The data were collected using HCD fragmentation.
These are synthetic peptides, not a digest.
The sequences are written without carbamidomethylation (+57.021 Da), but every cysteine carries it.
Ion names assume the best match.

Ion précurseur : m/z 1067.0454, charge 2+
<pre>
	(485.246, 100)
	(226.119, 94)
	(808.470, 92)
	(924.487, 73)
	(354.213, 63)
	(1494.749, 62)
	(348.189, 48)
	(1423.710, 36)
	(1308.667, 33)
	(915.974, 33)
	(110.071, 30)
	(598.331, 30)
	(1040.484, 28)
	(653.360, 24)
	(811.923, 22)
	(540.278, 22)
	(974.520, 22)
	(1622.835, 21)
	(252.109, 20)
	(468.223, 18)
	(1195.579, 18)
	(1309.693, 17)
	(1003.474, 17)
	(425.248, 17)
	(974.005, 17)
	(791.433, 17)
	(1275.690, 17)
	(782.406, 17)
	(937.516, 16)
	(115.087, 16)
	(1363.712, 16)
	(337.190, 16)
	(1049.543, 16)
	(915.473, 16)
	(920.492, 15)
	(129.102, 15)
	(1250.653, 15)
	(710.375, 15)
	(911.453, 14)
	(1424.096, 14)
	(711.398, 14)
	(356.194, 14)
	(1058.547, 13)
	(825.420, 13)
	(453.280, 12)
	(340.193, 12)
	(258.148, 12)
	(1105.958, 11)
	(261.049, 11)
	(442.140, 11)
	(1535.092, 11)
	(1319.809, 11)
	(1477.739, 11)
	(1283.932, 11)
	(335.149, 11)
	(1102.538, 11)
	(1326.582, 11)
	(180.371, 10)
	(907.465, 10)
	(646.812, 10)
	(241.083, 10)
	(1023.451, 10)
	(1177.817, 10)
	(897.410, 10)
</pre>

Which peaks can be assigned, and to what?
110.071: H immonium, 129.102: y1-H2O, 226.119: internal PQ, 252.109: internal HN, 258.148: a3, 348.189: y3, 354.213: internal PQK, 425.248: internal PQKA, 453.280: internal VPQK, 468.223: y4-NH3, 485.246: y4, 540.278: internal PQKAD, 598.331: y5, 653.360: internal PQKADL, 710.375: b7, 791.433: y7-NH3, 808.470: y7, 811.923: y14++, 825.420: b8, 915.473: y16-H2O++, 915.974: y16-NH3++, 920.492: b9-H2O, 924.487: y16++, 937.516: y8, 974.005: y17++, 1049.543: b10-H2O, 1058.547: precursor-NH3++, 1195.579: y10, 1308.667: y11, 1423.710: y12, 1477.739: y13-NH3, 1494.749: y13, 1622.835: y14

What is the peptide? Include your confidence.
ADVPQKADLEEEPLLHNSK
Estimated probability: 99%

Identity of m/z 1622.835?
The peak at m/z 1622.835 is y14: the last 14 residues (KADLEEEPLLHNSK), charge 1+.

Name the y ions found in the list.
y3, y4, y5, y7, y8, y10, y11, y12, y13, y14, y16 and y17.

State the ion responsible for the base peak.
At m/z 485.246: y4, corresponding to the last 4 residues (HNSK), charge 1+.